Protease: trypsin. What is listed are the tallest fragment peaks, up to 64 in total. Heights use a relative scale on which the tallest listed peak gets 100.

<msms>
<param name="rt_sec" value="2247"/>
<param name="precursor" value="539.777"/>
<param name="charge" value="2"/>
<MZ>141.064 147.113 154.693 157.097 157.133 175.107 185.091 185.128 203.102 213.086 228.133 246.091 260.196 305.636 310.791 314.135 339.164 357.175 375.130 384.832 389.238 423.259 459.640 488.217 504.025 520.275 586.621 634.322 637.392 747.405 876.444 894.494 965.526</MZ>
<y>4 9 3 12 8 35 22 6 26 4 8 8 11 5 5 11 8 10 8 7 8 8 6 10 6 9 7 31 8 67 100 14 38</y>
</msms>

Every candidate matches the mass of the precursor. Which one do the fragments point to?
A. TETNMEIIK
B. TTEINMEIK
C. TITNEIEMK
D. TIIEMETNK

Answer: B

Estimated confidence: 99%
Fragment assignments: 147.113 -> y(1); 175.107 -> a(2); 185.091 -> b(2)-H2O; 203.102 -> b(2); 228.133 -> internal IN; 246.091 -> internal NM; 260.196 -> y(2); 314.135 -> b(3)-H2O; 339.164 -> internal EIN-H2O; 357.175 -> internal EIN; 375.130 -> internal NME; 389.238 -> y(3); 488.217 -> internal EINM; 520.275 -> y(4); 634.322 -> y(5); 747.405 -> y(6); 876.444 -> y(7)